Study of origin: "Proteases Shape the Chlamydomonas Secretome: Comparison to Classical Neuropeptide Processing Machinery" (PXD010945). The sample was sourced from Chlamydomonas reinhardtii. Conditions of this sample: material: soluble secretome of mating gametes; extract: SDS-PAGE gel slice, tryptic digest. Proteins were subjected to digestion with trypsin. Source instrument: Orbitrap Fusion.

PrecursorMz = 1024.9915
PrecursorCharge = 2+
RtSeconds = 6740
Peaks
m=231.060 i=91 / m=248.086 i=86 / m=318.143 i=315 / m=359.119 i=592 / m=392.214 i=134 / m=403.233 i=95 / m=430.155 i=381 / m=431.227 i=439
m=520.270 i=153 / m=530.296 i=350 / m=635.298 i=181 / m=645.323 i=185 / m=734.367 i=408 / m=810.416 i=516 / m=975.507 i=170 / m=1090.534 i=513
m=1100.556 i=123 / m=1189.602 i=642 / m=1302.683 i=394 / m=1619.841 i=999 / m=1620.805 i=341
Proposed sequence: DDQAPGYLVDQIVDQTGSK
Reliability: almost certain, 99%
Theoretical neutral mass: 2047.9698 Da; Order not shown by the fragments: P5-Y7, Q11-I12, T16-K19
Annotation: b_2 at 231.06; int(PGY) at 318.14; b_3 at 359.12; y_4 at 392.21; b_4 at 430.16; int(PGYL) at 431.23; y_5 at 520.27; int(PGYLV) at 530.30; y_6 at 635.30; int(PGYLVD) at 645.32; y_7 at 734.37; y_15(2+) at 810.42; y_9 at 975.51; y_10 at 1090.53; y_11 at 1189.60; y_12 at 1302.68